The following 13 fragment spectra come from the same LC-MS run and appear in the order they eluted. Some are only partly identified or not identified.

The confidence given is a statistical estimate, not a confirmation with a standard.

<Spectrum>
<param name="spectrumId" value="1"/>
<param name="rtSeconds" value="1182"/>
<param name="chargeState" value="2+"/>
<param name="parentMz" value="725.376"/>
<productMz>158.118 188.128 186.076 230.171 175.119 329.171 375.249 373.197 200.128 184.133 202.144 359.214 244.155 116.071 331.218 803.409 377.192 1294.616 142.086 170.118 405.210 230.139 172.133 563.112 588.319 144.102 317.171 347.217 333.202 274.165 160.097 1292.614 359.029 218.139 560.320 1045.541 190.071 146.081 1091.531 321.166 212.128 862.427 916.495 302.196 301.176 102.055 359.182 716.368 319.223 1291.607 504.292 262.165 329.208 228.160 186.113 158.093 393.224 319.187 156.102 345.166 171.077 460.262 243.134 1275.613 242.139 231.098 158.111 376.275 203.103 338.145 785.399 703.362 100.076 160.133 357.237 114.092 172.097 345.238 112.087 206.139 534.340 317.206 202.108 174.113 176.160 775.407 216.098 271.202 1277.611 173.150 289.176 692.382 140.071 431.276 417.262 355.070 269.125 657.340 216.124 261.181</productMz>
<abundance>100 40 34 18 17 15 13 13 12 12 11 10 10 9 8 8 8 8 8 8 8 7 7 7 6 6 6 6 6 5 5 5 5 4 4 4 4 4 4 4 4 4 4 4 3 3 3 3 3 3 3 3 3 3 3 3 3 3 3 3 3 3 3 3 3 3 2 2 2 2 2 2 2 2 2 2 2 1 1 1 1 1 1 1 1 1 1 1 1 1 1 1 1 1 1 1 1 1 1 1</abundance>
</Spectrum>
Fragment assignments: y1 at 175.12, y3 at 405.21, y7 at 862.43, y9 at 1091.53, b1 at 359.21, b2 at 460.26, b3 at 588.32, b5 at 803.41, b6 at 916.50, b7 at 1045.54, y1-NH3 at 158.09, b4-H2O at 657.34, b5-H2O at 785.40, a1 at 331.22, a3 at 560.32, p-H2O^2+ at 716.37, imm E at 102.06, imm R-NH3 at 112.09, cleaved tag at 230.17
Leading candidate: [TMT6plex]-ETQSQLESE[Methyl]R
Match confidence: 90%
Mods: a TMT 6/10/11-plex tag on the N-terminus and methylation on E9
Source protein: Desmoplakin (Dsp, E9Q557)
Protein positions: 1935-1944

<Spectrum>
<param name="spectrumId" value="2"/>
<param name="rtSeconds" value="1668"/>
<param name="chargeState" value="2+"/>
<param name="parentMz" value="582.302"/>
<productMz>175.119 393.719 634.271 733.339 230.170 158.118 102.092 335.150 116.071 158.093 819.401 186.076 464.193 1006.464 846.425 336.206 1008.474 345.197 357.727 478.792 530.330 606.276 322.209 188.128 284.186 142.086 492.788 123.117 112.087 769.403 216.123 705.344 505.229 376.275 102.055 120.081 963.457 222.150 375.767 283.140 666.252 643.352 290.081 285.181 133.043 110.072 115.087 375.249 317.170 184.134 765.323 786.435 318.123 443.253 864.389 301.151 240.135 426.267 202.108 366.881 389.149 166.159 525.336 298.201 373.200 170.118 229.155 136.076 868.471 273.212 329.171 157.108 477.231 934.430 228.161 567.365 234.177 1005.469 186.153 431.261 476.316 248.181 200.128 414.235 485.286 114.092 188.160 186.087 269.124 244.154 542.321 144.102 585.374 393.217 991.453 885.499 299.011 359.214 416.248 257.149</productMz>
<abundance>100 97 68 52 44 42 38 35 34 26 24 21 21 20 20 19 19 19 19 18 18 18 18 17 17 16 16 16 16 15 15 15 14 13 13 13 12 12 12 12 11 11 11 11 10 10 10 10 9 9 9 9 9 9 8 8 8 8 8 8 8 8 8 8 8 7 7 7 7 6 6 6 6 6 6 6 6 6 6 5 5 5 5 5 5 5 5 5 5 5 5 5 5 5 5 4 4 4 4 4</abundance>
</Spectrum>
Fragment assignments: y1 at 175.12, y3 at 431.26, y4 at 530.33, y6 at 819.40, b1 at 345.20, b2 at 505.23, b3 at 634.27, b4 at 733.34, b5 at 846.43, y1-H2O at 157.11, y1-NH3 at 158.09, y2-NH3 at 301.15, y3-NH3 at 414.24, a2 at 477.23, a3 at 606.28, a4 at 705.34, C[Carbamidomethyl]EV internal at 389.15, imm E at 102.06, imm R-NH3 at 112.09, imm C(cam) at 133.04, cleaved tag at 230.17
Leading candidate: [TMT6plex]-DC[Carbamidomethyl]EVIE[Methyl]R
Match confidence: 90%
Mods: a TMT 6/10/11-plex tag on the N-terminus, carbamidomethylation on C2 and methylation on E6
Source protein: Dynamin-1-like protein (Dnm1l, Q8K1M6)
Protein positions: 643-649

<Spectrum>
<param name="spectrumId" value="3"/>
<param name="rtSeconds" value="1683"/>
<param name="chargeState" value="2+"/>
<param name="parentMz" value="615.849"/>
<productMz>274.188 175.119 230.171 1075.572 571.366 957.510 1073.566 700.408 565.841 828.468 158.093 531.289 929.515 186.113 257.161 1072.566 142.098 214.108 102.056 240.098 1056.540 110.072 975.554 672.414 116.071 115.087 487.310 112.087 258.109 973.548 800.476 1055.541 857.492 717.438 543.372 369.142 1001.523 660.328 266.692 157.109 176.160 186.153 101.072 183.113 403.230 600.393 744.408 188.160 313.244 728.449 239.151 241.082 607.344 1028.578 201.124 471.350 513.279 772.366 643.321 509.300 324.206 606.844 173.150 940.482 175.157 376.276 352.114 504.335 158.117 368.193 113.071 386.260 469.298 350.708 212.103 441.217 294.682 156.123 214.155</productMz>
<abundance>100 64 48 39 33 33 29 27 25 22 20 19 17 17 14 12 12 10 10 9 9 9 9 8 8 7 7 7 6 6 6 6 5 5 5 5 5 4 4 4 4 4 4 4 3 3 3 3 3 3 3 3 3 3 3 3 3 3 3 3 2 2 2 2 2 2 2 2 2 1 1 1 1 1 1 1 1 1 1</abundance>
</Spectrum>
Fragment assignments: y1 at 175.12, y2 at 274.19, y3 at 403.23, y4 at 531.29, y5 at 660.33, b2 at 571.37, b3 at 700.41, b4 at 828.47, b5 at 957.51, y1-H2O at 157.11, y1-NH3 at 158.09, y2-NH3 at 257.16, y4-H2O at 513.28, b5-NH3 at 940.48, a2 at 543.37, a3 at 672.41, a4 at 800.48, a5 at 929.52, p-H2O^2+ at 606.84, EQ-H2O internal at 240.10, EQ internal at 258.11, imm Q at 101.07, imm E at 102.06, imm R-NH3 at 112.09, cleaved tag at 230.17, p-H2O^2+ iso1 at 607.34
Leading candidate: [TMT6plex]-LK[Succinyl]EQEVR
Match confidence: 90%
Mods: a TMT 6/10/11-plex tag on the N-terminus and succinylation on K2
Source protein: NADH dehydrogenase [ubiquinone] 1 beta subcomplex subunit 5, mitochondrial (Ndufb5, Q9CQH3)
Protein positions: 151-157

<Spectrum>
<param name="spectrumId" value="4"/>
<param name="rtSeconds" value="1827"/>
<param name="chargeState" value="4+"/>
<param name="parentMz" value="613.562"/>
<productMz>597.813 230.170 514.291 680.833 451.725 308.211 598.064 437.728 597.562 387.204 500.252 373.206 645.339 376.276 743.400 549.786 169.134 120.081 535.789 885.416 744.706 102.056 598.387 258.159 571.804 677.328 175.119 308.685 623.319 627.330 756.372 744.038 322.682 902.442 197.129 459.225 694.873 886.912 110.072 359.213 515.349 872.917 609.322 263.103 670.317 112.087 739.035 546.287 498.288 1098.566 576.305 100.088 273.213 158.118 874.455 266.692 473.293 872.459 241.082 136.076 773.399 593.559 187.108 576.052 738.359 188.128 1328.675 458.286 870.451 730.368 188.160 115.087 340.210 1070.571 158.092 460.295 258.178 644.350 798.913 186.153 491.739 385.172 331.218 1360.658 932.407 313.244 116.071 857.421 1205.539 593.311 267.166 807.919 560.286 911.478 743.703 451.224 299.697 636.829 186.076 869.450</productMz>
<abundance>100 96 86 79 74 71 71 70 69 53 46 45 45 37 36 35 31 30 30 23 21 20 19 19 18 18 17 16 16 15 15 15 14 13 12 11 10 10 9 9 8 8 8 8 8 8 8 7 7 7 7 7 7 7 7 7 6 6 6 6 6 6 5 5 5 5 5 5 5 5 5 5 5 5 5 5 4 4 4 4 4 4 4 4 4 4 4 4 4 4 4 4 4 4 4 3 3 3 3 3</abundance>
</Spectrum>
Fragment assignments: y1 at 376.28, y2^2+ at 266.69, y3^2+ at 340.21, y7^2+ at 546.29, y12^3+ at 560.29, b1 at 359.21, b2^2+ at 258.16, b3 at 644.35, b3^2+ at 322.68, b4 at 773.40, b4^2+ at 387.20, b5 at 902.44, b5^2+ at 451.73, b6^2+ at 500.25, b7 at 1098.57, b7^2+ at 549.79, b8^2+ at 623.32, b9 at 1360.66, b9^2+ at 680.83, b10^2+ at 730.37, b13^2+ at 886.91, y2-NH3 at 515.35, y2-NH3^2+ at 258.18, y3-CH4SO^2+ at 308.21, y7-CH4SO^2+ at 514.29, b2-NH3 at 498.29, b3-NH3 at 627.33, b4-NH3 at 756.37, b5-NH3 at 885.42, b6-NH3^2+ at 491.74, a1 at 331.22, a7 at 1070.57, p-CH4SO^4+ at 597.56, PVFD internal at 459.23, imm E at 102.06, imm R-NH3 at 112.09, imm F at 120.08, cleaved tag at 230.17, p-CH4SO^4+ iso1 at 597.81, p-CH4SO^4+ iso2 at 598.06
Leading candidate: [TMT6plex]-EREEEPVFDVD[Dehydrated]SEM[Oxidation]RK[TMT6plex]
Match confidence: 55%
Alternatives: [TMT6plex]-EREEEPVFDVDS[Dehydrated]EM[Oxidation]RK[TMT6plex] (25%); [TMT6plex]-EREEEPVFDVDSE[Dehydrated]M[Oxidation]RK[TMT6plex] (10%)
Source protein: Titin (Ttn, A2ASS6)
Protein positions: 27968-27983

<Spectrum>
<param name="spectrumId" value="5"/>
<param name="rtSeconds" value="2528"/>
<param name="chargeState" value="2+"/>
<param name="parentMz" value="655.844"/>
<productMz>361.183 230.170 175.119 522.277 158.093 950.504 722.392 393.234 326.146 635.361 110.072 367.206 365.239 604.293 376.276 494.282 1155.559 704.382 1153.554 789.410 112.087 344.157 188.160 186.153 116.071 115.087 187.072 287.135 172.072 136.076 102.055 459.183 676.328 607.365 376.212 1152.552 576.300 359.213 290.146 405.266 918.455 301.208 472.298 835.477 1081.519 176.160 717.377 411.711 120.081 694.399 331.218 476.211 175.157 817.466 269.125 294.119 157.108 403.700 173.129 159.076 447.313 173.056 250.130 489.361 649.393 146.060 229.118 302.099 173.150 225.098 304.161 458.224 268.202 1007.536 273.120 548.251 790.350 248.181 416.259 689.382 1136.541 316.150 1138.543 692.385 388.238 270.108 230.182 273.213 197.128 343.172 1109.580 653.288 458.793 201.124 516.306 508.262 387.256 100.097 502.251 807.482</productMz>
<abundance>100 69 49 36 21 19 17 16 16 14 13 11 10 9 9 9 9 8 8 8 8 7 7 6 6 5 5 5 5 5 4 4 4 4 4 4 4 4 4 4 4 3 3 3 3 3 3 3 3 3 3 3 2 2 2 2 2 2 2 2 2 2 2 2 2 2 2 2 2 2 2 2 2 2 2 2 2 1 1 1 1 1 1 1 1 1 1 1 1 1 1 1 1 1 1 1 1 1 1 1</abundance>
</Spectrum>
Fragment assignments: -
Leading candidate: not identified

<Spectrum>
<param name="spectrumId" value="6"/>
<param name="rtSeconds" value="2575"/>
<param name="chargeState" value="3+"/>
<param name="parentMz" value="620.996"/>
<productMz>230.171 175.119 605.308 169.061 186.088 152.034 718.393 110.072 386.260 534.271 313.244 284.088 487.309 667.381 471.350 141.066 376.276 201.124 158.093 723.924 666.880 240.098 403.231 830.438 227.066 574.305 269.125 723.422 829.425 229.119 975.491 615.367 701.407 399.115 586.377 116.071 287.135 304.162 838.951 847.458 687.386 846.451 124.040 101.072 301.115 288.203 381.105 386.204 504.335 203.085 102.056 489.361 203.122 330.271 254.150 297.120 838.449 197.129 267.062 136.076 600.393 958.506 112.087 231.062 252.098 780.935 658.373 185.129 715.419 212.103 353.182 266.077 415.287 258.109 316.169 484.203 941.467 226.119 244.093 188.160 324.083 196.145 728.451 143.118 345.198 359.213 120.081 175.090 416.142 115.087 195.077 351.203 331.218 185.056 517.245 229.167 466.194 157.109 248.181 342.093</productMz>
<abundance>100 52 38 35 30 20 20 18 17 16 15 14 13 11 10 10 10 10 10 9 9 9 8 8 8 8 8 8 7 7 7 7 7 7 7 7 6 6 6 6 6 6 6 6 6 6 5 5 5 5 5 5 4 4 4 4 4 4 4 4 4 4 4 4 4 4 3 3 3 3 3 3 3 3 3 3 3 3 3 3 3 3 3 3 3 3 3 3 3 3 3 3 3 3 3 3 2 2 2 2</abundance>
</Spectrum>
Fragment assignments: y1 at 175.12, y2 at 304.16, y3 at 403.23, y4 at 534.27, y5 at 605.31, y6 at 718.39, y7 at 846.45, y8 at 975.49, y9^2+ at 666.88, y10^2+ at 723.42, y11^2+ at 780.94, y12^2+ at 838.45, b2 at 186.09, b3 at 301.12, b4 at 416.14, y1-H2O at 157.11, y2-NH3 at 287.14, y3-NH3 at 386.20, y4-NH3 at 517.25, y7-NH3 at 829.43, y9-NH3^2+ at 658.37, b2-NH3 at 169.06, b3-NH3 at 284.09, b4-NH3 at 399.12, a2 at 158.09, LAM internal at 316.17, DLK[TMT6plex] internal at 586.38, LK[TMT6plex]E internal at 600.39, K[TMT6plex]EQ internal at 615.37, DDLK[TMT6plex] internal at 701.41, DLK[TMT6plex]E internal at 715.42, LK[TMT6plex]EQ internal at 728.45, imm Q at 101.07, imm E at 102.06, imm R-NH3 at 112.09, cleaved tag at 230.17, y9^2+ iso1 at 667.38, y10^2+ iso1 at 723.92, y12^2+ iso1 at 838.95, y7 iso1 at 847.46
Leading candidate: GQDDLK[TMT6plex]EQLAMVER
Match confidence: 99%
Mods: a TMT 6/10/11-plex tag on K6
Source protein: Myosin-4 (Myh4, Q5SX39)
Protein positions: 1667-1680

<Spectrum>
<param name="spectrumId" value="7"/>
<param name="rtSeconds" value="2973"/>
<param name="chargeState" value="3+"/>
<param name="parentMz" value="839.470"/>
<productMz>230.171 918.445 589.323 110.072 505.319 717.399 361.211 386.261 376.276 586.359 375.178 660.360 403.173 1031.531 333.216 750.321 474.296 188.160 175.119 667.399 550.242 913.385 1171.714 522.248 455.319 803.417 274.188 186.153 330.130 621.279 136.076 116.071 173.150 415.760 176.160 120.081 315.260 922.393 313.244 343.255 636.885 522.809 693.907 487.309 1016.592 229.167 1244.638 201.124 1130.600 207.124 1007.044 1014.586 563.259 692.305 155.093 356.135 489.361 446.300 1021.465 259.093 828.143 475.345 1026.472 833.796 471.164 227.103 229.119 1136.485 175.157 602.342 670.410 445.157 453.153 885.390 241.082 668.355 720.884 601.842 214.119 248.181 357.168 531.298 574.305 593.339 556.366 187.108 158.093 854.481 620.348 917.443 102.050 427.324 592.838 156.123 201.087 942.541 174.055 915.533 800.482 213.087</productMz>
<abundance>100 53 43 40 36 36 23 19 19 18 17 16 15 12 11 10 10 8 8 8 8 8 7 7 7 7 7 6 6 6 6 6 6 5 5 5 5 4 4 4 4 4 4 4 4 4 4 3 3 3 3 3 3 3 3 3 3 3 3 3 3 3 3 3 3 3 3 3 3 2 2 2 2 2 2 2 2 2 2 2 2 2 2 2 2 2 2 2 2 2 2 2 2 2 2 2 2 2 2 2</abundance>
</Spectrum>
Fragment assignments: y1 at 376.28, y2 at 505.32, y3 at 620.35, y4 at 717.40, y6 at 1171.71, y6^2+ at 586.36, y7^2+ at 636.89, y8^2+ at 693.91, b1 at 361.21, b2 at 474.30, b3 at 589.32, b4 at 660.36, b5 at 803.42, b6 at 918.45, b7 at 1031.53, b8 at 1130.60, b9 at 1244.64, y2-H2O at 487.31, y3-H2O at 602.34, a1 at 333.22, a2 at 446.30, p-NH3^3+ at 833.80, LD-CO internal at 201.12, PD internal at 213.09, VN internal at 214.12, LD internal at 229.12, E[Methyl]D-H2O internal at 241.08, E[Methyl]D internal at 259.09, DAE[Methyl] internal at 330.13, PK[TMT6plex]-CO internal at 427.32, DAE[Methyl]D internal at 445.16, PK[TMT6plex] internal at 455.32, TPK[TMT6plex] internal at 556.37, PK[TMT6plex]PD internal at 667.40, NTPK[TMT6plex] internal at 670.41, cleaved tag at 230.17
Leading candidate: [TMT6plex]-MLDAE[Methyl]DIVNTPK[TMT6plex]PDEK[TMT6plex]
Match confidence: 90%
Mods: a TMT 6/10/11-plex tag on the N-terminus, methylation on E5, a TMT 6/10/11-plex tag on K12 and a TMT 6/10/11-plex tag on K16
Source protein: Alpha-actinin-3 (Actn3, O88990)
Protein positions: 234-249

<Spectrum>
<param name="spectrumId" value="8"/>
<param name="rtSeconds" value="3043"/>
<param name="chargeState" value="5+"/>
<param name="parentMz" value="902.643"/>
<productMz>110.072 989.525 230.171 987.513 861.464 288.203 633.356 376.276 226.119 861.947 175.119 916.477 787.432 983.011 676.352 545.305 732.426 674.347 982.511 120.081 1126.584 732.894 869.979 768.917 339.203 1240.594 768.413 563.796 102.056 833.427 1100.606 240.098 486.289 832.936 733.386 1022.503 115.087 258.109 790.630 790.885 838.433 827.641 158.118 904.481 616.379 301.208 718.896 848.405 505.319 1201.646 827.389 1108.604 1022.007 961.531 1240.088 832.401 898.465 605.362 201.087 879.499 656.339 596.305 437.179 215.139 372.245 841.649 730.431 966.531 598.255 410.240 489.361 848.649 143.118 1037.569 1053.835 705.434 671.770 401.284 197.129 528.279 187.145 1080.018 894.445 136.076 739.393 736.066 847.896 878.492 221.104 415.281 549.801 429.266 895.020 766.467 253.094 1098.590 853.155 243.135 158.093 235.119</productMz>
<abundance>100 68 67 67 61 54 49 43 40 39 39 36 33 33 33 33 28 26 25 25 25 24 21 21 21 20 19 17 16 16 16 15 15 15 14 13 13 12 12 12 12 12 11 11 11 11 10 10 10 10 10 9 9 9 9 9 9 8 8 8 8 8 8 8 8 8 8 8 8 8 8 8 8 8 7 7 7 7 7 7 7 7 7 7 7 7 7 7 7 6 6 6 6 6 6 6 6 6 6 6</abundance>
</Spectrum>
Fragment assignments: y1 at 175.12, y2 at 288.20, y4 at 545.31, y5 at 674.35, y6 at 787.43, y7 at 916.48, y8 at 987.51, y9 at 1100.61, y10 at 1201.65, b1 at 301.21, b2 at 372.25, b3 at 429.27, b4 at 486.29, b5 at 633.36, b6 at 732.43, b7 at 861.46, b8 at 989.53, b9 at 1126.58, b9^2+ at 563.80, b11^2+ at 676.35, b12^2+ at 732.89, b13^2+ at 768.41, b14^2+ at 832.94, b17^2+ at 982.51, b33^3+ at 1240.59, y1-NH3 at 158.09, y4-NH3 at 528.28, y5-H2O at 656.34, y7-H2O at 898.47, a5 at 605.36, a8 at 961.53, a9 at 1098.59, TL-CO internal at 187.15, TL-H2O internal at 197.13, AE internal at 201.09, TL internal at 215.14, PQ internal at 226.12, HP internal at 235.12, EQ-H2O internal at 240.10, LE internal at 243.14, HD internal at 253.09, EQ internal at 258.11, PQL internal at 339.20, PQLA internal at 410.24, PSHD internal at 437.18, PQLAEG internal at 596.31, imm E at 102.06, imm H at 110.07, imm F at 120.08, cleaved tag at 230.17, b13^2+ iso1 at 768.92, b17^2+ iso1 at 983.01
Leading candidate: [TMT6plex]-AAGGFVEQHPQLAEGLEPSHDSGREEEAM[Oxidation]TLAELEQEIR picked at isotope +3
Match confidence: 90%
Alternatives: [TMT6plex]-AAGGFVEQHPQLAEGLEP[Oxidation]SHDSGREEEAMTLAELEQEIR picked at isotope +3 (5%)
Mods: a TMT 6/10/11-plex tag on the N-terminus and oxidation on M29
Source protein: Multimerin-2 (Mmrn2, A6H6E2)
Protein positions: 668-706

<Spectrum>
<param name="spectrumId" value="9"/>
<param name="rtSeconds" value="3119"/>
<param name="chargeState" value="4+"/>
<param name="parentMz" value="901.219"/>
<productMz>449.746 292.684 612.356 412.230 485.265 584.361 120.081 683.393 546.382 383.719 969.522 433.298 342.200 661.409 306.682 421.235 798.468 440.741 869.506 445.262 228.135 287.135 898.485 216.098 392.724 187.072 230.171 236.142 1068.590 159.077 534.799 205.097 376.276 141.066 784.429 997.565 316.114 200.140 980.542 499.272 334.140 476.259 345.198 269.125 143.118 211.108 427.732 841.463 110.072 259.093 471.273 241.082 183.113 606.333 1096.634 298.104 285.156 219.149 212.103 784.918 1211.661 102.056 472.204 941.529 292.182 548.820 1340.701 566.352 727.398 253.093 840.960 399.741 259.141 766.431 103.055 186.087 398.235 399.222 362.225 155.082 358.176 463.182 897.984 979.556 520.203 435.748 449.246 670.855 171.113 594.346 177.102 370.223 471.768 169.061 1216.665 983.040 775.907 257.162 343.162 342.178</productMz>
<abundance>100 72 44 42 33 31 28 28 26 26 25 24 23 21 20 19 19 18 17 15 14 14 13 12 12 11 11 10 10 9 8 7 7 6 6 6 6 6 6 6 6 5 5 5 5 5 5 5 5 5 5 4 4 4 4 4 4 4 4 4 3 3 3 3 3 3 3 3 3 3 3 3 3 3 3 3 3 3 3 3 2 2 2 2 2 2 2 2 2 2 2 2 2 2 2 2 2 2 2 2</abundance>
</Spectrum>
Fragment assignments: -
Leading candidate: no reliable match

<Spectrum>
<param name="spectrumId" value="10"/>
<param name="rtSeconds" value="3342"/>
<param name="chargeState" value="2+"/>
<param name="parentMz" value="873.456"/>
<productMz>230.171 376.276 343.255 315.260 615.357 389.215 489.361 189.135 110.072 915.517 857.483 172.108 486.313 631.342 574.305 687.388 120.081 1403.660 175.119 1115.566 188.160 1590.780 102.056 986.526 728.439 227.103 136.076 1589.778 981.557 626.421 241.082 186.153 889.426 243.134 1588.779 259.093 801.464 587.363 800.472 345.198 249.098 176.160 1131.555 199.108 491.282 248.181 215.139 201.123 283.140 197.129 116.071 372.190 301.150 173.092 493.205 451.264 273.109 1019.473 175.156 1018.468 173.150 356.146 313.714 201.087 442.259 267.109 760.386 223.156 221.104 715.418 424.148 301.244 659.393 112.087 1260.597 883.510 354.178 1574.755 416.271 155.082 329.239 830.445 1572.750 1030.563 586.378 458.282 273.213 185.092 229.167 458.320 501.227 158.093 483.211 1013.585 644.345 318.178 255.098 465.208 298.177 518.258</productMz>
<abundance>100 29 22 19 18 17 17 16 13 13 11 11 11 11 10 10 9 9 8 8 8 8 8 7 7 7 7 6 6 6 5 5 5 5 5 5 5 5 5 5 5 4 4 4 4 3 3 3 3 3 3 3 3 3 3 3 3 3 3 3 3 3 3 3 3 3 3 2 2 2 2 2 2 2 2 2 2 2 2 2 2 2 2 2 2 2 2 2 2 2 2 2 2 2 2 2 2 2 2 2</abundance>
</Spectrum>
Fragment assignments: y1 at 175.12, y2 at 318.18, y3 at 389.22, y4 at 518.26, y5 at 631.34, y6 at 760.39, y7 at 889.43, y8 at 1018.47, y9 at 1131.56, y10 at 1260.60, y11 at 1403.66, b1 at 343.26, b2 at 486.31, b3 at 615.36, b4 at 728.44, b5 at 857.48, b6 at 986.53, b7 at 1115.57, y1-NH3 at 158.09, y2-NH3 at 301.15, y3-NH3 at 372.19, y4-NH3 at 501.23, a1 at 315.26, a2 at 458.32, a3 at 587.36, imm E at 102.06, imm R-NH3 at 112.09, cleaved tag at 230.17, y8 iso1 at 1019.47
Leading candidate: [TMT6plex]-IE[Methyl]ELEEEIEAE[Methyl]R
Match confidence: 80%

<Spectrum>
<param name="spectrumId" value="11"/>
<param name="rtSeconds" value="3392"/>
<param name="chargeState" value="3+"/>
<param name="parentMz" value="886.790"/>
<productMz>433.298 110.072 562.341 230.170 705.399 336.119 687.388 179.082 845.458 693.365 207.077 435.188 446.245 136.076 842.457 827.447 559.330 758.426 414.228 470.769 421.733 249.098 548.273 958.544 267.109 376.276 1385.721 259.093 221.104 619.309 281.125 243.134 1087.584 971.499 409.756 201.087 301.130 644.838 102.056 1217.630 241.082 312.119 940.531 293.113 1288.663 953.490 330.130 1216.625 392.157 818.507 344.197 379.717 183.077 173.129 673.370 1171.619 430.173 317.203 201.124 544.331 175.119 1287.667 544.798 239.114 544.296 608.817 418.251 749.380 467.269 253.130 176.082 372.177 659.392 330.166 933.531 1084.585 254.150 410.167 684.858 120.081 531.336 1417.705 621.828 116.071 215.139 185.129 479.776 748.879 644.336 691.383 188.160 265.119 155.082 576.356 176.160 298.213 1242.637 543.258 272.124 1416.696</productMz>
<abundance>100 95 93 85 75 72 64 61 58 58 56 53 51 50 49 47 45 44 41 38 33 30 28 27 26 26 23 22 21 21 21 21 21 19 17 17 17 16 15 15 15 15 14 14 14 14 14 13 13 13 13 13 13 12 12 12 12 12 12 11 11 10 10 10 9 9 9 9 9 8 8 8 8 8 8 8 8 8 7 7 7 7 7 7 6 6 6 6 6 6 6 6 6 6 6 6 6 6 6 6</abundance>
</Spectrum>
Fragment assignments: y1 at 376.28, y2 at 433.30, y3 at 562.34, y4 at 705.40, y5 at 842.46, y5^2+ at 421.73, y6 at 971.50, y7 at 1084.59, y8 at 1171.62, y9^2+ at 621.83, b1 at 317.20, b2 at 446.25, b3 at 559.33, b4 at 687.39, b5 at 758.43, b6 at 845.46, b7 at 958.54, b8 at 1087.58, b9 at 1216.63, b10 at 1287.67, b11 at 1416.70, y3-H2O at 544.33, y4-H2O^2+ at 344.20, y6-H2O at 953.49, b6-H2O at 827.45, b7-H2O at 940.53, a2 at 418.25, a3 at 531.34, a4 at 659.39, SL-CO internal at 173.13, EA-H2O internal at 183.08, EA internal at 201.09, SL internal at 201.12, EL-CO internal at 215.14, EH-CO internal at 239.11, EE-H2O internal at 241.08, EL internal at 243.13, EH-H2O internal at 249.10, HE[Methyl]-CO internal at 253.13, EE internal at 259.09, EH internal at 267.11, AEA internal at 272.12, HE[Methyl] internal at 281.13, EEA-H2O internal at 312.12, EEA internal at 330.13, SLE internal at 330.17, LEE internal at 372.18, EHE[Methyl]-H2O internal at 392.16, EHE[Methyl] internal at 410.17, imm E at 102.06, imm H at 110.07, cleaved tag at 230.17, b9 iso1 at 1217.63, b10 iso1 at 1288.66, b11 iso1 at 1417.71
Leading candidate: [TMT6plex]-SELQASLEEAEASLEHE[Methyl]EGK[TMT6plex]
Match confidence: 85%
Mods: a TMT 6/10/11-plex tag on the N-terminus, methylation on E17 and a TMT 6/10/11-plex tag on K20
Source protein: Myosin-4 (Myh4, Q5SX39)
Protein positions: 1542-1561

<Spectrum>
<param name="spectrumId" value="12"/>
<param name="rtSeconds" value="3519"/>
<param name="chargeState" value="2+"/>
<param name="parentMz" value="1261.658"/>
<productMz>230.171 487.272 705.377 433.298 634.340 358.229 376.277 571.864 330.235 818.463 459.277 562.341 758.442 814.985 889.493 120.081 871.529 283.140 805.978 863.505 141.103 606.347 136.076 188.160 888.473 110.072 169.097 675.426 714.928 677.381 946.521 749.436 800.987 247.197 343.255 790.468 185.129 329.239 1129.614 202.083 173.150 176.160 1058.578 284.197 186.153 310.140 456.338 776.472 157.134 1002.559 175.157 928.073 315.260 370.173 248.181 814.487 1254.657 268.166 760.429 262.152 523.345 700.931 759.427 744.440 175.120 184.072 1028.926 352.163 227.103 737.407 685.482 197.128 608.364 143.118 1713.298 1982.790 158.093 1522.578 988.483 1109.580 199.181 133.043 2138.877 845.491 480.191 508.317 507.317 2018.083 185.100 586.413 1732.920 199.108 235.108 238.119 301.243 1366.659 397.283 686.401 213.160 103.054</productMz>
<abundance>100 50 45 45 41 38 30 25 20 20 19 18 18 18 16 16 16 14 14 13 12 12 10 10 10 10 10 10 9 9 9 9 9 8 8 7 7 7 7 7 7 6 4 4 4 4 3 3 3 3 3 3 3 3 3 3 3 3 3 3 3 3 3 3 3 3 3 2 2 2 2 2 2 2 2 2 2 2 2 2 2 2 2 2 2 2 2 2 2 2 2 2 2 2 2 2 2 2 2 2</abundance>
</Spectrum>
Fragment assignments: y1 at 376.28, y2 at 433.30, y3 at 562.34, y4 at 675.43, y5 at 776.47, y6 at 863.51, b1 at 358.23, b2 at 487.27, b3 at 634.34, b4 at 705.38, b5 at 818.46, b6 at 889.49, b7 at 946.52, b8 at 1109.58, y6-H2O at 845.49, a1 at 330.24, a2 at 459.28, a3 at 606.35, a4 at 677.38, a5 at 790.47, AL-CO internal at 157.13, AL internal at 185.13, imm F at 120.08, imm C(cam) at 133.04, imm Y at 136.08, cleaved tag at 230.17
Leading candidate: [TMT6plex]-QEFALAGYEFC[Carbamidomethyl]ISTLEGK[TMT6plex] picked at isotope +1
Match confidence: 99%
Mods: a TMT 6/10/11-plex tag on the N-terminus, carbamidomethylation on C11 and a TMT 6/10/11-plex tag on K18
Source protein: Tetratricopeptide repeat protein 19, mitochondrial (Ttc19, Q8CC21)
Protein positions: 186-203

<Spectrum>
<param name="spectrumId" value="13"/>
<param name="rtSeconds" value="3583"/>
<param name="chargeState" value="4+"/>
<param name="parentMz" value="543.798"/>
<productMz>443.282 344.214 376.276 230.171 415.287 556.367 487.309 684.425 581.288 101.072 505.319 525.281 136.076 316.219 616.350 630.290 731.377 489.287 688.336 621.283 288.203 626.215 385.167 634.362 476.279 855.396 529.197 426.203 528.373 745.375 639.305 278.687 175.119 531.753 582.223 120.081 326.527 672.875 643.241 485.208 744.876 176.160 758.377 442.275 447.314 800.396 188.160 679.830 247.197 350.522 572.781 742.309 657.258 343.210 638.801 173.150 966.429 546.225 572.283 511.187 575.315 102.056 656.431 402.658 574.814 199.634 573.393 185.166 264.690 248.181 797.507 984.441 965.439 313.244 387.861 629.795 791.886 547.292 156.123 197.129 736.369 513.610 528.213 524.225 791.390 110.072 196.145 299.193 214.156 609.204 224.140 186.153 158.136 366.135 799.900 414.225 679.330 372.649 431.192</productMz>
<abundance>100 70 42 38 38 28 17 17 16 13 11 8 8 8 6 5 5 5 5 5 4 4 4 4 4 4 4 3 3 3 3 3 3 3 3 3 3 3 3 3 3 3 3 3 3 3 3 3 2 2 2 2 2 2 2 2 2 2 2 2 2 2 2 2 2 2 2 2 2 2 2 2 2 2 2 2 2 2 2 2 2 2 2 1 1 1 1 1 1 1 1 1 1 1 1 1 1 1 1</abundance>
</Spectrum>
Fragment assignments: -
Leading candidate: unknown

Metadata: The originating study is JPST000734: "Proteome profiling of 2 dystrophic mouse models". Species of origin: Mus musculus. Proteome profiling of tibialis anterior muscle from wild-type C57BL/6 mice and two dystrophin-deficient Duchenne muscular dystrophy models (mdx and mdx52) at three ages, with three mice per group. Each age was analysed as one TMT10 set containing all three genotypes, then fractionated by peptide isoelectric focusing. The digest was prepared with trypsin. Recorded with HCD fragmentation (instrument: Q Exactive).